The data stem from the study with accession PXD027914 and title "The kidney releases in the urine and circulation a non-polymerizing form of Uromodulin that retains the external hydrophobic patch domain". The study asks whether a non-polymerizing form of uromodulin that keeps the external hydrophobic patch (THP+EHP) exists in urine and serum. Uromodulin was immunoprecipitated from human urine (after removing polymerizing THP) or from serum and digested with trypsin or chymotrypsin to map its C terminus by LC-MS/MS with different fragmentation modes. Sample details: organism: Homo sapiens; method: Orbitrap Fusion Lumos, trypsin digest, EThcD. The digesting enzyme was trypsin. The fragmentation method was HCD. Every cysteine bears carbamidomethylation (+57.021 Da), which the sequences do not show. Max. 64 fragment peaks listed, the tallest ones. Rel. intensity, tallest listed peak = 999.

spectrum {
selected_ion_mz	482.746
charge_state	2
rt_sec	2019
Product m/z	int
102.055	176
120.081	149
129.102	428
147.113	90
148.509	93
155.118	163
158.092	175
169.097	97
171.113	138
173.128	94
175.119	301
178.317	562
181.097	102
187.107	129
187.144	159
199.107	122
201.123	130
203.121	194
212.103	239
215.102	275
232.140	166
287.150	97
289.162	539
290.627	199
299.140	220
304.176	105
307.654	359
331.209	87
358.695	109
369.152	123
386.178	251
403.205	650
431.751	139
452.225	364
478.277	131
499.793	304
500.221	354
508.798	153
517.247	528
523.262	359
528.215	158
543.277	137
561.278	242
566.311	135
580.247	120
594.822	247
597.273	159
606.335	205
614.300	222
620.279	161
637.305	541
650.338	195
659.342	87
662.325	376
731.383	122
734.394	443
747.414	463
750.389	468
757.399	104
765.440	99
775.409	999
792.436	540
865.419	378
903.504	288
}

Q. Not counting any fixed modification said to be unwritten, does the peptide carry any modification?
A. No, none.

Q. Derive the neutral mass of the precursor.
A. 963.477 Da, from (m/z − 1.00728) × 2.

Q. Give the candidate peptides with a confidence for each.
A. {"VDLNAGYGR": "99%"}

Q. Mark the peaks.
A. 637.305 [y6] | 750.389 [y7] | 865.419 [y8] | 452.225 [y4] | 523.262 [y5] | 175.119 [y1] | 215.102 [b2] | 158.092 [y1-NH3] | 232.140 [y2] | 620.279 [y6-NH3] | 187.107 [a2]
Likely co-fragmented peptide: FRQETIKIDGEPNNGGR, 4+, precursor 483.50. Ions: 289.162 [y3] | 304.176 [b2] | 403.205 [y4] | 517.247 [y5] | 561.278 [b4] | 614.300 [y6] | 662.325 [b5] | 775.409 [b6] | 903.504 [b7]